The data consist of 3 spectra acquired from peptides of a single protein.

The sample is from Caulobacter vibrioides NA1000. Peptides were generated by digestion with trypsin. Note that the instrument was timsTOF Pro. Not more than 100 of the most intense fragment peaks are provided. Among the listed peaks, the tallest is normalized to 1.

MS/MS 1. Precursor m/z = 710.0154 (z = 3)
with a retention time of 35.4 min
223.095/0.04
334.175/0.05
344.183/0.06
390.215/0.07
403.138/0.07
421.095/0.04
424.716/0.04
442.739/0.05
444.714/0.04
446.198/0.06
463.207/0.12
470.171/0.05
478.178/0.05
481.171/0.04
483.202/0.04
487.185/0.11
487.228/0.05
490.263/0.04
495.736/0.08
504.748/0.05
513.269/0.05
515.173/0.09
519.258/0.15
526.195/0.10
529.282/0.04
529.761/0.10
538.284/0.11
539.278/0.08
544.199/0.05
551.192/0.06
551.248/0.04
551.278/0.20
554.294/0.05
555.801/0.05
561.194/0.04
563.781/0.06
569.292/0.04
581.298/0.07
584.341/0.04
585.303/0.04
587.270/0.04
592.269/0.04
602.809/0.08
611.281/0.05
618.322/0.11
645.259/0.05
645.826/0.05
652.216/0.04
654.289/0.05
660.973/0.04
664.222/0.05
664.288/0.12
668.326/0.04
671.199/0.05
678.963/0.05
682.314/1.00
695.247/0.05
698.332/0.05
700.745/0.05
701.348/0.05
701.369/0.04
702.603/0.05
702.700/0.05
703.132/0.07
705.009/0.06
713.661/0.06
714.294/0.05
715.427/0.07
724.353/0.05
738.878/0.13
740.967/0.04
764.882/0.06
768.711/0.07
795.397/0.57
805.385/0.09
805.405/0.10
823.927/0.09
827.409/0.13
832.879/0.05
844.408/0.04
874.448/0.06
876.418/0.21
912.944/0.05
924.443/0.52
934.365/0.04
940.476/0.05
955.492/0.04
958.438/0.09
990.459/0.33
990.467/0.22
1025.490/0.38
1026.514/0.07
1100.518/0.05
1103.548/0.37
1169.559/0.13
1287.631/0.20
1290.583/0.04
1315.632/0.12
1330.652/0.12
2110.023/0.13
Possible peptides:
  YGLREEGANLTEIYENTR	0.99
Annotated peaks:
ion	m/z
b(3)	334.175
internal-LTE	344.183
y(3)	390.215
b(9)-NH3 2+	487.228
b(9) 2+	495.736
y(4)	519.258
b(11) 2+	602.809
y(5)	682.314
y(6)	795.397
b(7)	805.385
b(14) 2+	805.405
b(8)	876.418
y(7)	924.443
b(9)	990.467
y(8)	1025.490
b(10)	1103.548
b(12)-H2O	1315.632

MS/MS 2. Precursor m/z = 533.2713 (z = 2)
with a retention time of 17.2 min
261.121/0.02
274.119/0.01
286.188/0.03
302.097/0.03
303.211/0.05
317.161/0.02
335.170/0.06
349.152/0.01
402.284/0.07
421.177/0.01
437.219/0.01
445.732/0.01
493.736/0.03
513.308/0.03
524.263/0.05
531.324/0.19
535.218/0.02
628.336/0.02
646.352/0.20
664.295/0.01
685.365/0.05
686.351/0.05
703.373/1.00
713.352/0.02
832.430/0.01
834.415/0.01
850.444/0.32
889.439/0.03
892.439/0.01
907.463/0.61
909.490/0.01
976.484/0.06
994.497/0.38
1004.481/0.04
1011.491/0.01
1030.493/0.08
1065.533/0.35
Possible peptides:
  ASGFGDEVKR	0.99
Annotated peaks:
ion	m/z
y(2)-NH3	286.188
internal-GDE	302.097
y(2)	303.211
internal-SGFG	349.152
y(3)	402.284
y(4)-H2O	513.308
prec-H2O 2+	524.263
y(4)	531.324
b(6)	535.218
y(5)-H2O	628.336
y(5)	646.352
y(6)-H2O	685.365
y(6)-NH3	686.351
y(6)	703.373
y(7)-H2O	832.430
y(7)	850.444
y(8)	907.463
y(9)-H2O	976.484
y(9)	994.497
prec	1065.533

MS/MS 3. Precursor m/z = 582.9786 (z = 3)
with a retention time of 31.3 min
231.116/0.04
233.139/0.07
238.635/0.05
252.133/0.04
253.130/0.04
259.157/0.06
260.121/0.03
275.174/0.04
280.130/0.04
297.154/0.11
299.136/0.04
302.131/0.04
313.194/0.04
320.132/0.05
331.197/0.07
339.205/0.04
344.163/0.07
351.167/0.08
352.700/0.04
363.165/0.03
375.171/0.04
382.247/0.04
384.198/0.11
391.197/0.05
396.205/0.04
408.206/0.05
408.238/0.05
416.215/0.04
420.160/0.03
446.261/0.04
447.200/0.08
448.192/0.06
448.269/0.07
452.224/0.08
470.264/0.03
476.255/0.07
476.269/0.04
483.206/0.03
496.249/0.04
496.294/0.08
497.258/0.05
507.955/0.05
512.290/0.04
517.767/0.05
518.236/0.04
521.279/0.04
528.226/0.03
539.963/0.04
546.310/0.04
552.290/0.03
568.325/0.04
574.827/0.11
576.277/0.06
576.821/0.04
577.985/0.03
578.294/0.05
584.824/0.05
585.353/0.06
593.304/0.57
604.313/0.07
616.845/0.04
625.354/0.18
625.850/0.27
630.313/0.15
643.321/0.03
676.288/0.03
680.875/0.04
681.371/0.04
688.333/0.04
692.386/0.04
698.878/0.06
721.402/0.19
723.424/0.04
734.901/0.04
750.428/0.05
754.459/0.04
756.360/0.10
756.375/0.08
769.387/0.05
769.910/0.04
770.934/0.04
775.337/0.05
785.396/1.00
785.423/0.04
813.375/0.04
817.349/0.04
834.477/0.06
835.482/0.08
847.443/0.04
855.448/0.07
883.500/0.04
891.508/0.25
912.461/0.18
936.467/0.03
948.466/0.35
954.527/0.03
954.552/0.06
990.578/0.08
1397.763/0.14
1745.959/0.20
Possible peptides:
  (pyro)-QPAAFTGTVGIKPTYGR	0.99
Annotated peaks:
ion	m/z
a(3)	252.133
b(3)	280.130
y(5) 2+	297.154
b(4)	351.167
internal-AAFT	391.197
y(8) 2+	446.261
y(4)	496.249
y(10) 2+	546.310
y(11) 2+	574.827
y(5)-NH3	576.277
y(5)	593.304
y(12)-NH3 2+	616.845
y(12) 2+	625.354
y(12) 2+ iso1	625.850
y(13) 2+	698.878
y(6)	721.402
y(15) 2+	769.910
y(7)	834.477
y(8)	891.508
y(9)	990.578

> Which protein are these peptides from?
Glutamyl-tRNA(Gln) amidotransferase subunit A (gatA, B8GZJ5).

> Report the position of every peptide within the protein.
QPAAFTGTVGIKPTYGR (184-200), YGLREEGANLTEIYENTR (332-349), ASGFGDEVKR (350-359).

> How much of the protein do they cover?
45 of 489 residues (9%).